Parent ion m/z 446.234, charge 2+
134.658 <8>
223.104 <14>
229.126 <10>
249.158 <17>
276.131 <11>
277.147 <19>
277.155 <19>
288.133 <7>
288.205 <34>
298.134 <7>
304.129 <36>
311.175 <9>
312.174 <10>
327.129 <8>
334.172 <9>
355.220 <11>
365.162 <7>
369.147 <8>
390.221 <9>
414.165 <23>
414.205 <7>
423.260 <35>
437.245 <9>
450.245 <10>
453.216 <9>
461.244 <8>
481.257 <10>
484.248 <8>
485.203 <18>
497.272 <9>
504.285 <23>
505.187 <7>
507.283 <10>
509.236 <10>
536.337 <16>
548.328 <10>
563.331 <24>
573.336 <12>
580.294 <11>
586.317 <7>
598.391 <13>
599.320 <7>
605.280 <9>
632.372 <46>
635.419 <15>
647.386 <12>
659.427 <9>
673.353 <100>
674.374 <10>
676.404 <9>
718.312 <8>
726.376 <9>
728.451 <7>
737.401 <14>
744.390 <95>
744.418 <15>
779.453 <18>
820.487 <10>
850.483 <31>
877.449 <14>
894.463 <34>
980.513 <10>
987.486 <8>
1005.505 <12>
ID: FASYYLK
Confidence: 95%
Other contenders: none found
Mods: none | Chemical formula: C45H62N8O11 | Monoisotopic mass: 890.4538 Da | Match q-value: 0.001 | Species: Schizosaccharomyces pombe
Ion assignments:
288.133 → b3-H2O
414.165 → int SYY
423.260 → y3
485.203 → int ASYY
586.317 → y4
673.353 → y5
726.376 → y6-H2O
744.390 → y6

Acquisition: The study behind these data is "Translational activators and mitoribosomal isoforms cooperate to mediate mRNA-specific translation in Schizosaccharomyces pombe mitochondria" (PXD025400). Sample origin: Schizosaccharomyces pombe 927. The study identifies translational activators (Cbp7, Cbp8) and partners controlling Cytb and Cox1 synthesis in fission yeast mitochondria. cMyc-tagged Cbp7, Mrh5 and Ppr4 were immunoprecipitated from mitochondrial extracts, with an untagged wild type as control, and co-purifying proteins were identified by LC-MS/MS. Recorded for this sample: material: mitochondria; extract: anti-cMyc immunoprecipitate. Protease for the digest: trypsin. MS instrument: timsTOF Pro.